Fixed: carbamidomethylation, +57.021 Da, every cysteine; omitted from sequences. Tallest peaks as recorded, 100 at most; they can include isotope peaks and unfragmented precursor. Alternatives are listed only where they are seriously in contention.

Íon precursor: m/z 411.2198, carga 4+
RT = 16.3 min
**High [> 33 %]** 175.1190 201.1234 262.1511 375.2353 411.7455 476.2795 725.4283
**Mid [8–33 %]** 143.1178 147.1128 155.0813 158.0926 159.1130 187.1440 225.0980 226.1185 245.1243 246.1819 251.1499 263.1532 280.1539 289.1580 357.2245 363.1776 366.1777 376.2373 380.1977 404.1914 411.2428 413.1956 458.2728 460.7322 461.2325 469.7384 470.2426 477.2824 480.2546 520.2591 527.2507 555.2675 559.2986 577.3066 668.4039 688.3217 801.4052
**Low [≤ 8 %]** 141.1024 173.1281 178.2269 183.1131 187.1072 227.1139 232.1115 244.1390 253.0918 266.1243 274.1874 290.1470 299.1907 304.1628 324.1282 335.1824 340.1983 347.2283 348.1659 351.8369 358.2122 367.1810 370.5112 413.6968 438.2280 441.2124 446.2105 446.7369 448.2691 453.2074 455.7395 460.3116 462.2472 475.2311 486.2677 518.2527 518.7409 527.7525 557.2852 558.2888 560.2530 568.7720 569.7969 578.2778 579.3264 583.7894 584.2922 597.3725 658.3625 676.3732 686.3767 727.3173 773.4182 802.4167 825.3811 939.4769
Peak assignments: 175.1190 y1 +R, 262.1511 y2 +S, 375.2353 y3 +L, 476.2795 y4 +T, 366.1777 b3 +DLH, 453.2074 b4 +S, 469.7384 b8++, 527.2507 b9++ +D, 351.8369 b9+++, 583.7894 b10++ +L, 158.0926 y1-NH3, 244.1390 y2-H2O, 245.1243 y2-NH3, 357.2245 y3-H2O, 358.2122 y3-NH3, 458.2728 y4-H2O, 686.3767 y6-H2O, 801.4052 y7-H2O, 348.1659 b3-H2O, 460.7322 b8-H2O++, 518.7409 b9-NH3++, 201.1234 a2, 225.0980 HS internal, 251.1499 LH internal, 486.2677 KNKD internal, 263.1532 y2 M+1, 367.1810 b3 M+1, 376.2373 y3 M+1, 461.2325 b8-H2O++ M+1, 470.2426 b8++ M+1, 477.2824 y4 M+1, 527.7525 b9++ M+1, 584.2922 b10++ M+1
Sequence: DLHSKNKDDLTLSR (prob. 99%)
Monoisotopic mass: 1640.8482 Da | Bonds covered: 8 of 13 | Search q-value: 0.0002 | Protein: Microtubule-associated protein 2 (Map2, P20357) | Position in protein: 673-686 | Species: Mus musculus | Order not shown by the fragments: D1-H3, K5-D8

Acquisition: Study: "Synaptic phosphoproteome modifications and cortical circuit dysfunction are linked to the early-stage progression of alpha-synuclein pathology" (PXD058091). Source organism: Mus musculus. Conditions of this sample: strain: C57; material: sensorimotor cortex homogenate; treatment: alpha-synuclein preformed fibrils; time: 3 months post-injection; extract: phosphopeptide enrichment (PolyMAC). Proteolysis: trypsin. Spectra from Orbitrap Fusion Lumos, fragmentation method HCD.